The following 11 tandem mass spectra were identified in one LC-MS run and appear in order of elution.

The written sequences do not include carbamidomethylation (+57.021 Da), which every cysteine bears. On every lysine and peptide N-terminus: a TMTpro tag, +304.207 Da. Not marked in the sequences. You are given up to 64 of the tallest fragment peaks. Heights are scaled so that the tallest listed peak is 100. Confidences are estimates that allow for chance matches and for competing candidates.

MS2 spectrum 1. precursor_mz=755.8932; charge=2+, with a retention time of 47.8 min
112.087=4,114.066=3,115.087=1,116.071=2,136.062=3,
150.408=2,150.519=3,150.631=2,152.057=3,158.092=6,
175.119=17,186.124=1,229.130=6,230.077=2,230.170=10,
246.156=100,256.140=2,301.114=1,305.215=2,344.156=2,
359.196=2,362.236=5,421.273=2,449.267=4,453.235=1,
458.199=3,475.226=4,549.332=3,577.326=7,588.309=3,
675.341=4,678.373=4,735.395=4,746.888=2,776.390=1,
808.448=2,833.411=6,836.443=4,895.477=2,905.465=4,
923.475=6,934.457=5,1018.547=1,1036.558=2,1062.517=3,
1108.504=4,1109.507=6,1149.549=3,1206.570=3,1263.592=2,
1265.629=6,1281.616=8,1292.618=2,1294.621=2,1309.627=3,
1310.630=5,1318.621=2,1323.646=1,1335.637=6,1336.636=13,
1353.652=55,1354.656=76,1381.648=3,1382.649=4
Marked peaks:
imm(R-NH3)	112.087
y1-NH3	158.092
y1	175.119
y2-NH3	229.130
GGD internal	230.077
y2	246.156
GGDA internal	301.114
cleaved tag	305.215
y3-NH3	344.156
b1	362.236
a2	421.273
b2	449.267
y5-NH3	458.199
y5	475.226
a3	549.332
b3	577.326
y6	588.309
y7	675.341
b4	678.373
b5	735.395
precursor-H2O(2+)	746.888
y8	776.390
a6	808.448
y9	833.411
b6	836.443
a7	895.477
b7-H2O	905.465
b7	923.475
y10	934.457
b8-H2O	1018.547
b8	1036.558
y11	1062.517
y12	1149.549
b11	1265.629
Plausible peptides: {"GSQTGTSIGGDAR": 0.99}
Mods: only the fixed ones; Molecular formula: C54[13C]7H104N18[15N]2O24; Observed mass: 1509.772 Da

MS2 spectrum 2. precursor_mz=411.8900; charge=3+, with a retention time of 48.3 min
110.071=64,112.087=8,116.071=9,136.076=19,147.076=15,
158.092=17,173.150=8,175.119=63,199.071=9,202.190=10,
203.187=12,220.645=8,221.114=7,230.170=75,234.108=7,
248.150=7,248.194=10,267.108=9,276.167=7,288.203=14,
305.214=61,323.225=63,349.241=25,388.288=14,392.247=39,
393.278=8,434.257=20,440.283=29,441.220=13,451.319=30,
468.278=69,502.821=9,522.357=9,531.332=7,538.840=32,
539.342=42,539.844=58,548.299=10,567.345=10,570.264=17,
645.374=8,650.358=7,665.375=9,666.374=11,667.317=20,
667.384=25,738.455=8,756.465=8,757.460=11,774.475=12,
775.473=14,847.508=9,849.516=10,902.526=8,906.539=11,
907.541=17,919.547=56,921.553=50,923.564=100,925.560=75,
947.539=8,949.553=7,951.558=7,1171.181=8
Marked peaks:
imm(H)	110.071
imm(R-NH3)	112.087
imm(Y)	136.076
y1-NH3	158.092
y1	175.119
y3(2+)	221.114
cleaved tag	305.214
a1	440.283
y3	441.220
b1	468.278
b2	567.345
y4	570.264
y5	667.317
Plausible peptides: {"YVPEHER": 0.99}
Mods: only the fixed ones; Molecular formula: C49[13C]7H85N13[15N]2O16; Observed mass: 1232.648 Da

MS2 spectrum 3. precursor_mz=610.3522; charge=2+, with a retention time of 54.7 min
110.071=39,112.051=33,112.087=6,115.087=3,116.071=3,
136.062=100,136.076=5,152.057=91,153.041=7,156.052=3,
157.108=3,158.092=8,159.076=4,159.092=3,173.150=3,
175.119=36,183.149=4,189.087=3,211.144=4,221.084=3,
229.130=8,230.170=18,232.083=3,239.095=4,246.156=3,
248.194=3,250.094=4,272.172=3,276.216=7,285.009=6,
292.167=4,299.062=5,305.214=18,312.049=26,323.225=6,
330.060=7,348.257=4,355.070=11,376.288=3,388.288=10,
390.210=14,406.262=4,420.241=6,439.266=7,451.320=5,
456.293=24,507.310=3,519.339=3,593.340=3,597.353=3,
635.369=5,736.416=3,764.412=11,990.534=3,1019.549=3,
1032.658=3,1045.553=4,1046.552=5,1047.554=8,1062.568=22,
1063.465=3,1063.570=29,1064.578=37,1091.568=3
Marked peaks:
imm(R-NH3)	112.087
y1-H2O	157.108
y1-NH3	158.092
y1	175.119
y2-NH3	229.130
y2	246.156
cleaved tag	305.214
b1	406.262
y4-NH3	439.266
y4	456.293
b2	507.310
b3	635.369
a4	736.416
b4	764.412
Plausible peptides: {"TTQEPLAR": 0.99}
Mods: only the fixed ones; Molecular formula: C46[13C]7H91N13[15N]2O17; Observed mass: 1218.690 Da

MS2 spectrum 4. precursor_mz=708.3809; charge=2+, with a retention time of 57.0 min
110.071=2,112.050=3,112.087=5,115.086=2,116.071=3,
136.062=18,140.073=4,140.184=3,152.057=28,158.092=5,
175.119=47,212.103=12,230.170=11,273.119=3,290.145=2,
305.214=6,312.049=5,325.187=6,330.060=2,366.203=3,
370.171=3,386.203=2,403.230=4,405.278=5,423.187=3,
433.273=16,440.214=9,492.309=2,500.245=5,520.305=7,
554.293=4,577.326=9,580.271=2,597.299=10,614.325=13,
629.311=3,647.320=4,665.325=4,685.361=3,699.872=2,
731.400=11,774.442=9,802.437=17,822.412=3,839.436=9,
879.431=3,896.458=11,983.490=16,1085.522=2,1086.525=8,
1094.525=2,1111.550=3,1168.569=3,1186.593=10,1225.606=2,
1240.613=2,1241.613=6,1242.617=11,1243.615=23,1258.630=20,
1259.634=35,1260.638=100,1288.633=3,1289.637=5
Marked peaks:
imm(R-NH3)	112.087
y1-NH3	158.092
y1	175.119
GPG internal	212.103
y2-NH3	273.119
y2	290.145
cleaved tag	305.214
PNL internal	325.187
y3-NH3	386.203
y3	403.230
a1	405.278
b1	433.273
PNLD internal	440.214
a2	492.309
y4-NH3	500.245
b2	520.305
b3	577.326
y5-NH3	597.299
y5	614.325
y6	685.361
precursor-NH3(2+)	699.872
b5	731.400
a6	774.442
b6	802.437
y8-NH3	822.412
y8	839.436
y9-NH3	879.431
y9	896.458
y10	983.490
Plausible peptides: {"QSGPGAPNLDR": 0.99}
Mods: only the fixed ones; Molecular formula: C53[13C]7H99N17[15N]2O20; Observed mass: 1414.747 Da

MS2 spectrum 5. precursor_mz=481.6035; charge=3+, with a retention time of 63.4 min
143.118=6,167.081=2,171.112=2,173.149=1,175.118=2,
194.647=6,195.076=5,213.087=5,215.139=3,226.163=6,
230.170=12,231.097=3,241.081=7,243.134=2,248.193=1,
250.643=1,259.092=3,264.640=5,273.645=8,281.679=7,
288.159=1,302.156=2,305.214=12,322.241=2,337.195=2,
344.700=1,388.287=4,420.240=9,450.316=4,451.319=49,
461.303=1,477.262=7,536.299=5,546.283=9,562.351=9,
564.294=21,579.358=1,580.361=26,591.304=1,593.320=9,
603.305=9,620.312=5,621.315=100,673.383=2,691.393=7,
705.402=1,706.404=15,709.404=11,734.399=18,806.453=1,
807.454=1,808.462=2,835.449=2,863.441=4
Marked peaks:
GL-CO internal	143.118
GL internal	171.112
LE-CO internal	215.139
y1(2+)	226.163
EE-CO internal	231.097
EE-H2O internal	241.081
LE internal	243.134
EE internal	259.092
y2-H2O(2+)	281.679
cleaved tag	305.214
b1	420.240
y1	451.319
b2	477.262
a3	536.299
b3-H2O	546.283
y2-H2O	562.351
b3	564.294
y2	580.361
a4	593.320
b4-H2O	603.305
b4	621.315
y3-H2O	691.393
a5	706.404
y3	709.404
b5	734.399
a6	835.449
b6	863.441
Plausible peptides: {"DGSGLEEK": 0.99}
Mods: only the fixed ones; Molecular formula: C49[13C]14H105N11[15N]4O22; Observed mass: 1441.789 Da

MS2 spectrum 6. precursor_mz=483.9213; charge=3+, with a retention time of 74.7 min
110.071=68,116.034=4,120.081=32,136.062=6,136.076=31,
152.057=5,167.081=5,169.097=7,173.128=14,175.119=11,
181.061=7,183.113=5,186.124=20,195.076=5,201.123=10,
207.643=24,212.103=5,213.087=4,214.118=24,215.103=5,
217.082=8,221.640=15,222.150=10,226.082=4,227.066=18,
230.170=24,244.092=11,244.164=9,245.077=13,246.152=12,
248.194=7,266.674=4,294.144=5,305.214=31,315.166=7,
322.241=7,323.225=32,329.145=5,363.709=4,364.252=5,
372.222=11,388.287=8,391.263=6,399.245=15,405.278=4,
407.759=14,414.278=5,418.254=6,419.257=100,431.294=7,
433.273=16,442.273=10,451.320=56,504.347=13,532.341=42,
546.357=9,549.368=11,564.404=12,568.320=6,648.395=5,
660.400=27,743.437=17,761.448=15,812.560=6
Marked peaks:
y1-NH3	116.034
y2-H2O	244.092
y2-NH3	245.077
cleaved tag	305.214
TVN internal	315.166
NVD internal	329.145
a1	391.263
b1	419.257
a2	504.347
b2	532.341
b3	660.400
b4-H2O	743.437
b4	761.448
Plausible peptides: {"NLQTVNVDEN": 0.90}
Mods: only the fixed ones; Molecular formula: C54[13C]7H101N15[15N]2O23; Observed mass: 1448.742 Da

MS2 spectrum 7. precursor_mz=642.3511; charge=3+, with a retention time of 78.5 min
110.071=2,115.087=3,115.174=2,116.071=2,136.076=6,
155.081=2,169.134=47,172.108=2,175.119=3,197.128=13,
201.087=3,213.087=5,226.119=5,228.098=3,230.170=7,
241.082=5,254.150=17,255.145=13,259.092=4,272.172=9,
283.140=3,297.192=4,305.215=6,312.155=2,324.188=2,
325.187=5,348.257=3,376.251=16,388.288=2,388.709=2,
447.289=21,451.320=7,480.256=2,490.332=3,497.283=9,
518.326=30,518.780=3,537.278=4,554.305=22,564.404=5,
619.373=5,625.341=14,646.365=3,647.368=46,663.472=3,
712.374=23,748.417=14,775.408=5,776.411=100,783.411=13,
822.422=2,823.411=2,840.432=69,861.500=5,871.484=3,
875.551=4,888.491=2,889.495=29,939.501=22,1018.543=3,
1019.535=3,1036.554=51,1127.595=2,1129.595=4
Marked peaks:
GP internal	155.081
PV-CO internal	169.134
y1	175.119
PV internal	197.128
AE internal	201.087
PQ internal	226.119
EE-H2O internal	241.082
PVG internal	254.150
y2-NH3	255.145
EE internal	259.092
y2	272.172
GPQ internal	283.140
cleaved tag	305.215
PVGA internal	325.187
a1	348.257
b1	376.251
b2	447.289
y4-NH3	480.256
a3	490.332
y4	497.283
b3	518.326
y11(2+)	518.780
y5-NH3	537.278
y5	554.305
a4	619.373
y6	625.341
b4	647.368
y7	712.374
a5	748.417
y16(2+)	775.408
b5	776.411
y8	783.411
y9-H2O	822.422
y9-NH3	823.411
y9	840.432
a6	861.500
b6-H2O	871.484
b6	889.495
y10	939.501
y11-H2O	1018.543
y11-NH3	1019.535
y11	1036.554
Plausible peptides: {"AAAEELPVGASAGPQPR": 0.99}
Mods: only the fixed ones; Molecular formula: C77[13C]7H138N22[15N]2O27; Observed mass: 1924.031 Da

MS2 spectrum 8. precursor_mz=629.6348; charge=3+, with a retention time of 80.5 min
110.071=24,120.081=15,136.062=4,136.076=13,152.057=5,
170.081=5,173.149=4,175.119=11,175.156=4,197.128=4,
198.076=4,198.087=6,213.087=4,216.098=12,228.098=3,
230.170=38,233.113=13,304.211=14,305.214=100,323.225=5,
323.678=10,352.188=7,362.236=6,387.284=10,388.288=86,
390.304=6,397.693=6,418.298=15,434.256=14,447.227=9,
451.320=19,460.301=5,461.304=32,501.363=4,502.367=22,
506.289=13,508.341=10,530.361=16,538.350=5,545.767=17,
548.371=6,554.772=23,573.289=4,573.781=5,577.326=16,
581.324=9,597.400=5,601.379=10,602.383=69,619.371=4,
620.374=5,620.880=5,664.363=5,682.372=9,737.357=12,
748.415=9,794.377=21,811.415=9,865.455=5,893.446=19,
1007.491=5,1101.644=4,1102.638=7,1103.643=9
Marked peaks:
y2	233.113
cleaved tag	305.214
b1	362.236
b3	506.289
b4	577.326
b5	737.357
b6	794.377
a7	865.455
b7	893.446
b8	1007.491
Plausible peptides: {"GSGACGVNTMASSAVVD": 0.90}
Mods: only the fixed ones; Molecular formula: C69[13C]7H128N20[15N]2O29S2; Observed mass: 1885.883 Da

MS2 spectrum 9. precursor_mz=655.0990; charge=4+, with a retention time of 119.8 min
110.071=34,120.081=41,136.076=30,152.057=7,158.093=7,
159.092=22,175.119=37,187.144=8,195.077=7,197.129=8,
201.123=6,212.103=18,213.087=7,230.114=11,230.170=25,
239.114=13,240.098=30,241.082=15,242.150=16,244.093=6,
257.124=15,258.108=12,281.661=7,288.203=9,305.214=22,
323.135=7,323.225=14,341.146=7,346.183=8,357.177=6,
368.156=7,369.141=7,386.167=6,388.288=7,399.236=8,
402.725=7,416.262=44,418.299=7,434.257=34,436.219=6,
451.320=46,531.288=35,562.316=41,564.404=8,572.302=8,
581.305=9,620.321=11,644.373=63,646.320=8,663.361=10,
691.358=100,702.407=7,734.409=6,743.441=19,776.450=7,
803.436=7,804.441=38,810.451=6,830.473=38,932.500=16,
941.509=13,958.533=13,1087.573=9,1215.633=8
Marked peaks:
y1-NH3	158.093
y1	175.119
QT-H2O internal	212.103
QT internal	230.114
QE-H2O internal	240.098
LQ internal	242.150
DQ internal	244.093
QQ internal	257.124
QE internal	258.108
y2	288.203
cleaved tag	305.214
LDQ internal	357.177
QQE-H2O internal	368.156
QQE internal	386.167
y3-NH3	399.236
y3	416.262
b1	434.257
y4	531.288
b2	562.316
y5	644.373
a3	663.361
b3	691.358
y6	743.441
a4	776.450
b4	804.441
y7	830.473
b5	932.500
y8-NH3	941.509
y8	958.533
y9	1087.573
y10	1215.633
Plausible peptides: {"EQELQQTLQQEQSVLDQLR": 0.99}
Mods: only the fixed ones; Molecular formula: C104[13C]7H186N30[15N]2O40; Observed mass: 2616.367 Da

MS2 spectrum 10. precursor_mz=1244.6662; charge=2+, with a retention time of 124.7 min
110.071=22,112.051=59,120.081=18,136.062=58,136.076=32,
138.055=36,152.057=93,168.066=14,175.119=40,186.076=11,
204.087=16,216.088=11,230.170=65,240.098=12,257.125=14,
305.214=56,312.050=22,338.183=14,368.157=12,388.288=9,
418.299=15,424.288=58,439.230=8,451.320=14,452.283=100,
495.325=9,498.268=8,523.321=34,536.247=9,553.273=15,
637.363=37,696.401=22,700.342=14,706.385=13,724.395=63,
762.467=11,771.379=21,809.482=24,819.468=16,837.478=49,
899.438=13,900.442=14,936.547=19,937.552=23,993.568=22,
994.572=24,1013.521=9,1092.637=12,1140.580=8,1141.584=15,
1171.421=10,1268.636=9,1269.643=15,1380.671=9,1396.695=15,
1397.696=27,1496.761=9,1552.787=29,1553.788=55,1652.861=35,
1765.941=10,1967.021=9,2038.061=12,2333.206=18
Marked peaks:
imm(F)	120.081
imm(Y)	136.076
y1	175.119
QQ internal	257.125
cleaved tag	305.214
y2	338.183
a1	424.288
y3	439.230
b1	452.283
a2	495.325
QQQL internal	498.268
b2	523.321
y4-NH3	536.247
y4	553.273
b3	637.363
a4	696.401
y5	700.342
b4-H2O	706.385
b4	724.395
y6	771.379
a5	809.482
b5-H2O	819.468
b5	837.478
y7	899.438
y7+i	900.442
b6	936.547
b7	993.568
b7+i	994.572
b8	1092.637
y9	1140.580
y10	1268.636
y11	1396.695
y13	1552.787
Plausible peptides: {"FANSLVGVQQQLQAFNTYR": 0.99}
Mods: only the fixed ones; Molecular formula: C106[13C]7H175N29[15N]2O32; Observed mass: 2487.318 Da

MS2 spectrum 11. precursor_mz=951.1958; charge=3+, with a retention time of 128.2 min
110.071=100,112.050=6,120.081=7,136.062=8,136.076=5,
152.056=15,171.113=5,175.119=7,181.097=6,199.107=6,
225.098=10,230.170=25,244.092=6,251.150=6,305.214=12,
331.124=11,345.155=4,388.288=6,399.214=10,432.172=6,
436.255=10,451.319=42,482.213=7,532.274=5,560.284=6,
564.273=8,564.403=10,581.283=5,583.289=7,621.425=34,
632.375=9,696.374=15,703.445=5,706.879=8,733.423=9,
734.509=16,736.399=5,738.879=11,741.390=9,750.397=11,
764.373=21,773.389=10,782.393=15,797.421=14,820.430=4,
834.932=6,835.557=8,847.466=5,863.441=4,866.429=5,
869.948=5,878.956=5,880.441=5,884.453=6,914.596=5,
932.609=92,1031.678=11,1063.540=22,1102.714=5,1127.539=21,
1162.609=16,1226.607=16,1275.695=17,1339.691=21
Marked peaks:
imm(H)	110.071
AV internal	171.113
PT-H2O internal	181.097
PT internal	199.107
HS internal	225.098
QD internal	244.092
LH internal	251.150
cleaved tag	305.214
SQD internal	331.124
SWA internal	345.155
TSQD internal	432.172
b1	436.255
y1	451.319
HSWA internal	482.213
y2	564.403
b2	583.289
y3	621.425
b3-CH4SO	632.375
b3	696.374
b4-CH4SO	733.423
y4	734.509
b10(2+)	738.879
b11-H2O(2+)	773.389
b11(2+)	782.393
b4	797.421
y5	835.557
b5	884.453
y6-H2O	914.596
y6	932.609
y7	1031.678
b7-CH4SO	1063.540
y8	1102.714
b7	1127.539
b8-CH4SO	1162.609
b8	1226.607
b9-CH4SO	1275.695
b9	1339.691
Plausible peptides: {"MM(ox)ITSQDVLHSWAVPTLGLK": 0.90, "M(ox)MITSQDVLHSWAVPTLGLK": 0.10}
The fragments leave the site open.
Mods: oxidation on M2; Molecular formula: C116[13C]14H213N27[15N]4O35S2; Observed mass: 2850.566 Da

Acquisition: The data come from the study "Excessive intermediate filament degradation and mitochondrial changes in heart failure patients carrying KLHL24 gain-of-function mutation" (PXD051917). The analysed material came from Homo sapiens. Protein digestion was performed with trypsin. The measurements used Orbitrap Exploris 480 as the mass spectrometer and HCD for fragmentation.